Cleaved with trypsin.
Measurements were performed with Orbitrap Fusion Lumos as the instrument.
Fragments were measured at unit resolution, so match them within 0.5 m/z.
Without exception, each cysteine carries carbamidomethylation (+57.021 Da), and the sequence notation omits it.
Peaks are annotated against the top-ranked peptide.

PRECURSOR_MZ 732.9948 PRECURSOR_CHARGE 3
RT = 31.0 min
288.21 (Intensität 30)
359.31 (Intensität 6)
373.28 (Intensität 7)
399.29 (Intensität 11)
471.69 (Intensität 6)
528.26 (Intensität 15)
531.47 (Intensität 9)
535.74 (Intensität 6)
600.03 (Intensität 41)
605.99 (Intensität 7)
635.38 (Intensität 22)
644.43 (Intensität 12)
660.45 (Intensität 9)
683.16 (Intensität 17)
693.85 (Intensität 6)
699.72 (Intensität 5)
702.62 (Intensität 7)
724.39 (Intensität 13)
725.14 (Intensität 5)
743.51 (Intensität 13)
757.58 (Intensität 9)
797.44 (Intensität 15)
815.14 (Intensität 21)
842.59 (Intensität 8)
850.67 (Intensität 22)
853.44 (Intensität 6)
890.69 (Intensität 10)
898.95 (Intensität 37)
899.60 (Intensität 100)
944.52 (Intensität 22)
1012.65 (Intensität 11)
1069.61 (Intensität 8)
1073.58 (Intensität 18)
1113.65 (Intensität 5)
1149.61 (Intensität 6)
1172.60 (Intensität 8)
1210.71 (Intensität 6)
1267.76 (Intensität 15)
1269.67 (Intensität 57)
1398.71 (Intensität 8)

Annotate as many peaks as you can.
288.21: y2, 359.31: y3, 531.47: y5, 660.45: y6, 797.44: y7, 399.29: y7^2+, 944.52: y8, 1073.58: y9, 1172.60: y10, 1269.67: y11, 635.38: y11^2+, 1398.71: y12, 699.72: y12^2+, 757.58: y13^2+, 815.14: y14^2+, 850.67: y15^2+, 898.95: y16^2+, 600.03: y16^3+, 853.44: b16-18^2+, 373.28: a4

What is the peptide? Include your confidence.
1. DGDIPADDEPVEFHEGDALR 99%

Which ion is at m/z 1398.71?
mz=1398.71; ion=y12; description=the last 12 residues (EPVEFHEGDALR), charge 1+

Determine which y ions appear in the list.
y2, y3, y5, y6, y7, y8, y9, y10, y11, y12, y13, y14, y15 and y16.

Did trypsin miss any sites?
No missed sites.